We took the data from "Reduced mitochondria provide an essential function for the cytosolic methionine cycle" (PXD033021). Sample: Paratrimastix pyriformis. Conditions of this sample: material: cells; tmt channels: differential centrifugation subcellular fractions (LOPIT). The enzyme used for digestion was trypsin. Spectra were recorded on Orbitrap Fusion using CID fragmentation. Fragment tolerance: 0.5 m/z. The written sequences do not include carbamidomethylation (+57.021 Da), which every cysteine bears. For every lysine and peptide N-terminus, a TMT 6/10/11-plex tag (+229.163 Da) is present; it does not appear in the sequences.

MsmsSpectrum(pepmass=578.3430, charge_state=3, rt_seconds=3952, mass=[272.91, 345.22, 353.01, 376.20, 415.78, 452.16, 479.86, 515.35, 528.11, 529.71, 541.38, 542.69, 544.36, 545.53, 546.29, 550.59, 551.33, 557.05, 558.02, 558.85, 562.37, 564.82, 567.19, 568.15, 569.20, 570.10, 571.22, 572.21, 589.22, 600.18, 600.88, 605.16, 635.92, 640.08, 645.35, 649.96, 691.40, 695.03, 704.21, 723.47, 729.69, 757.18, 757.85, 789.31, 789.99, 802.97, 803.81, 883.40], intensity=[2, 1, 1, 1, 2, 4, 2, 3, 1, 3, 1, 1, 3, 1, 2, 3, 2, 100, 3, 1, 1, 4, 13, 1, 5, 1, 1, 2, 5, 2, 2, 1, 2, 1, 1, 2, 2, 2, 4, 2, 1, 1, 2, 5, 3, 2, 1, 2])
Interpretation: DKGAQAVAVM[Oxidation]LR (highly likely)
Calculated mass: 1732.0071 Da
Error: +0.0 ppm
Explained intensity: 10%
Backbone bonds with an ion: 4 of 11
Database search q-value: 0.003
Protein: Ubiquitinconjugating enzyme subfamily protein (PAPYR_6789, A0ABQ8UK41)
Residues: 1211-1222
Organism: Paratrimastix pyriformis
Order not shown by the fragments: D1-A4, Q5-A6, A8-M10, L11-R12
Peak labels:
b4^2 415.78
y8^2 452.16
b6^2 515.35
b7^2 564.82
y6 704.21
b10^2 723.47